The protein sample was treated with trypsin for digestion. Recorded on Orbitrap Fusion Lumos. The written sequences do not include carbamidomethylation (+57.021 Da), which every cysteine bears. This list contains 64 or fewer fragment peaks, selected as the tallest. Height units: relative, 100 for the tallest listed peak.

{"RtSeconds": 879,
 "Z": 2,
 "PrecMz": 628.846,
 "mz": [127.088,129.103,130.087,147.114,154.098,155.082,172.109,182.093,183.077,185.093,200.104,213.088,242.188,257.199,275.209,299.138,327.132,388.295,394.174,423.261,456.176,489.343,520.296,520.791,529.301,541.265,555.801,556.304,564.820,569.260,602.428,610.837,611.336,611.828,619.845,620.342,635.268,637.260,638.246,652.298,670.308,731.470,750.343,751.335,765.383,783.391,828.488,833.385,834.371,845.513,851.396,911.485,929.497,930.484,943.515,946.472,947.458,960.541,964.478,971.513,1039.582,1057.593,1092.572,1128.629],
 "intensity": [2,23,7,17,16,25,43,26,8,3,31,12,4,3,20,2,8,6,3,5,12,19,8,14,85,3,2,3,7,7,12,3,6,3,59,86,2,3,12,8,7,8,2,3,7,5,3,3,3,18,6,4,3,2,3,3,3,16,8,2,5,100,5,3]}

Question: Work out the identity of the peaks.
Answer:
mz,ion
129.10,y1-H2O
130.09,y1-NH3
147.11,y1
172.11,a2
182.09,b2-H2O
183.08,b2-NH3
185.09,int. PD-CO
200.10,b2
213.09,int. PD
242.19,int. IK
257.20,y2-H2O
275.21,y2
327.13,int. PDN
388.30,y3
394.17,b4-H2O
423.26,y7(2+)
456.18,int. PDNE
489.34,y4
520.30,y9-H2O(2+)
520.79,y9-NH3(2+)
529.30,y9(2+)
555.80,b10(2+)
556.30,y10-NH3(2+)
564.82,y10(2+)
569.26,int. PDNEI
602.43,y5
619.85,prec-H2O(2+)
620.34,prec-NH3(2+)
637.26,b6-H2O
638.25,b6-NH3
670.31,int. PDNEIT
731.47,y6
750.34,b7-H2O
751.34,b7-NH3
828.49,y7-NH3
845.51,y7
851.40,b8-H2O
943.52,y8-NH3
960.54,y8
964.48,b9-H2O
1039.58,y9-H2O
1057.59,y9
1092.57,b10-H2O
1128.63,y10

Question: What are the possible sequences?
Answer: QAPDNEITIKK (very strong, 99%)